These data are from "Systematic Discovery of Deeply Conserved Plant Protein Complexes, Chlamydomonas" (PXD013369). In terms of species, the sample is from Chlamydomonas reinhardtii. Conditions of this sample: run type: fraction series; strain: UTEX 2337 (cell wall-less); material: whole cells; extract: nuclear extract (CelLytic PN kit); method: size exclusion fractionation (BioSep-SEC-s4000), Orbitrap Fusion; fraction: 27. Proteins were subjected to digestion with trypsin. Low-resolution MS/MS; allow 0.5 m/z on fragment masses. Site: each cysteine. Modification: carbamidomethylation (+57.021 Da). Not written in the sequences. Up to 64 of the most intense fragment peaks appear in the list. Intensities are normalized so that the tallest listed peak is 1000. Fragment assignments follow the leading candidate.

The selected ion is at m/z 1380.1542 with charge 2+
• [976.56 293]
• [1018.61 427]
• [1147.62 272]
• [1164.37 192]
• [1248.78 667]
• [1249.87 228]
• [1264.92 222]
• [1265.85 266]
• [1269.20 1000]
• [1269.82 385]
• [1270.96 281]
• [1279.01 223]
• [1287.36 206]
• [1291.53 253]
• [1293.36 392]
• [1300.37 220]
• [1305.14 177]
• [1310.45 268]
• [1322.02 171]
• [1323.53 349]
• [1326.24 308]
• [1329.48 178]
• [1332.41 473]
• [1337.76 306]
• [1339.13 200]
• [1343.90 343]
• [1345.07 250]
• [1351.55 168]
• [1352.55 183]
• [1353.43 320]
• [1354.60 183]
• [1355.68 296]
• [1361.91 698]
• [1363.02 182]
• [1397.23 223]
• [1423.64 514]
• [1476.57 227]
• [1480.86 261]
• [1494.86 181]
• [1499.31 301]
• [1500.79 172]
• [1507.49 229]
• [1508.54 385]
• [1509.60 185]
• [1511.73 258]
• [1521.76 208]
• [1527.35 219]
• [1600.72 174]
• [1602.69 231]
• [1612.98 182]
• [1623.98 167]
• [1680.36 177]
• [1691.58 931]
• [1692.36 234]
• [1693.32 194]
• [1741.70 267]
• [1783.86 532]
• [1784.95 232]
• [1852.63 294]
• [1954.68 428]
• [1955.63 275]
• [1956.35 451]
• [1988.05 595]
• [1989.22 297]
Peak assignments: y9 = 1018.61, y10 = 1147.62, y11 = 1248.78, y12 = 1361.91, y13 = 1508.54, y14 = 1623.98, y15 = 1783.86, y17 = 1988.05, y22 2+ = 1287.36, b9 = 976.56, b13 = 1511.73, b14 = 1612.98, b15 = 1741.70, y11 iso1 = 1249.87, y12 iso1 = 1363.02, y13 iso1 = 1509.60, y15 iso1 = 1784.95, y17 iso1 = 1989.22
Top candidate: DAVLMIEGFCDFLTEEQMIEALGK
How sure: 90%
Modifications: only the fixed ones
Molecular formula: C121H191N27O40S3
Calculated mass: 2758.2904 Da
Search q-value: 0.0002
Observed mass: 2758.294 Da